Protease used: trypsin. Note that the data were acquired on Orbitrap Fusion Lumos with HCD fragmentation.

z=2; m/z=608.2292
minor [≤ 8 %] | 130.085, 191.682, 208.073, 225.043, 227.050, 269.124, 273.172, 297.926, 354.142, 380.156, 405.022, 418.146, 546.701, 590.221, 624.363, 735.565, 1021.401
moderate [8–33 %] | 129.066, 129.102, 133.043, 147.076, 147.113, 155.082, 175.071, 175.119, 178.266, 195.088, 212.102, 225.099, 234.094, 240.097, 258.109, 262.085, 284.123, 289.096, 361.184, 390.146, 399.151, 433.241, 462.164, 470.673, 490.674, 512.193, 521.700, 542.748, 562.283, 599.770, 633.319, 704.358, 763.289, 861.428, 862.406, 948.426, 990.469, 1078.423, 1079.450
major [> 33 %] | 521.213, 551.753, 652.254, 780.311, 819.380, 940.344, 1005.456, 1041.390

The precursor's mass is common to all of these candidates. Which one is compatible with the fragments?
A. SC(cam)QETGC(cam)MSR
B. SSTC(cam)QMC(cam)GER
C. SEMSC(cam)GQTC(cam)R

It's B: SSTC(cam)QMC(cam)GER. Series b and y, matched ions: 1 for A, 9 for B and 1 for C.

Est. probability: 99%
Explained peaks:
imm. C(cam)	133.043
a2	147.076
b2	175.071
y1	175.119
b3-H2O	258.109
internal TC(cam)	262.085
internal C(cam)Q	289.096
y3	361.184
internal TC(cam)Q	390.146
y7-NH3^2+	462.164
y7^2+	470.673
y8-H2O^2+	512.193
y4	521.213
y5	652.254
y6-NH3	763.289
y6	780.311
y7	940.344
y8	1041.390